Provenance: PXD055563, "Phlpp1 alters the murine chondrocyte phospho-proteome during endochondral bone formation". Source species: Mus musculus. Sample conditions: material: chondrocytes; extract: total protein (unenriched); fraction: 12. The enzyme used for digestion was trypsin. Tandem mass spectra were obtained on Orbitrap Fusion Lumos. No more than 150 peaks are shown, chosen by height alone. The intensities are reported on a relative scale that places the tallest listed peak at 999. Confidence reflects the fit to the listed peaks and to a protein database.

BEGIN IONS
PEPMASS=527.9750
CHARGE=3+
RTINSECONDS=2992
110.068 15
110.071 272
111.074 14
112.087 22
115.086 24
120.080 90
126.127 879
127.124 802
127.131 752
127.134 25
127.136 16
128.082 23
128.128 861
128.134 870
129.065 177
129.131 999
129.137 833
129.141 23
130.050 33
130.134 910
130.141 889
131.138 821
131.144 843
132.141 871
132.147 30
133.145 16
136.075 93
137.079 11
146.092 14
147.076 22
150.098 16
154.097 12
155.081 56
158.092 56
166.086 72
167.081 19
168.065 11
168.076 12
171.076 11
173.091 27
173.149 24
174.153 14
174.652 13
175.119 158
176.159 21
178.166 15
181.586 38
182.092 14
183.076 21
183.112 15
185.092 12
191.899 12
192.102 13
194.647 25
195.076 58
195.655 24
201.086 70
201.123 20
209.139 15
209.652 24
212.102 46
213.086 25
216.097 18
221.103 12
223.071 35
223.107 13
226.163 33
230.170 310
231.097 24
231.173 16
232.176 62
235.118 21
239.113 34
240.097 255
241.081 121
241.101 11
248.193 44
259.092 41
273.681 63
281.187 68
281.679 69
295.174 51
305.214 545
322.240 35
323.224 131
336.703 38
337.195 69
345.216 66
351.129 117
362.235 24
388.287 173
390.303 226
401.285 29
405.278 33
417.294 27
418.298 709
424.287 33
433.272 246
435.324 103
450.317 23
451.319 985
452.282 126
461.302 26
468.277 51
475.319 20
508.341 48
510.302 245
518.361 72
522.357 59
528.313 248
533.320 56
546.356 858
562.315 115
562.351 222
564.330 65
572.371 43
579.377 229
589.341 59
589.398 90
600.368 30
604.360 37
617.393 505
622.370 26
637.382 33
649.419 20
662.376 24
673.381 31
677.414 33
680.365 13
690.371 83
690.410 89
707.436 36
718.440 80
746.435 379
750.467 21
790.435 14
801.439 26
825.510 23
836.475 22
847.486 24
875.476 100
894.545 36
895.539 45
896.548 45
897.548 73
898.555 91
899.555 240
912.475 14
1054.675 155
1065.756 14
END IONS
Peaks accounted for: {"126.127": "reporter", "127.124": "reporter", "127.131": "reporter", "127.134": "reporter", "127.136": "reporter", "128.128": "reporter", "128.134": "reporter", "129.131": "reporter", "129.137": "reporter", "129.141": "reporter", "130.134": "reporter", "130.141": "reporter", "131.138": "reporter", "131.144": "reporter", "132.141": "reporter", "132.147": "reporter", "133.145": "reporter", "173.091": "AE-CO internal", "183.076": "AE-H2O internal", "201.086": "AE internal", "226.163": "y1++", "231.097": "EE-CO internal", "241.081": "EE-H2O internal", "259.092": "EE internal", "281.679": "y2-NH3++", "305.214": "intact tag", "390.303": "a1+", "418.298": "b1+", "451.319": "y1+", "518.361": "a2+", "546.356": "b2+", "562.351": "y2-NH3+", "579.377": "y2+", "589.398": "a3+", "600.368": "b3-NH3+", "617.393": "b3+", "690.410": "y3-NH3+", "707.436": "y3+", "718.440": "a4+", "746.435": "b4+", "836.475": "y4+", "847.486": "a5+", "875.476": "b5+"}
Candidate peptides:
* (tmtpro)-LQAEEQQK(tmtpro), confident
Calculated mass: 1580.9019 Da | Error: +0.8 ppm | Matched intensity: 73% | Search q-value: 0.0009 | Source protein: Vang-like protein 1 (Vangl1, Q80Z96) | Position in protein: 377-384 | Residues whose order the peaks leave open: none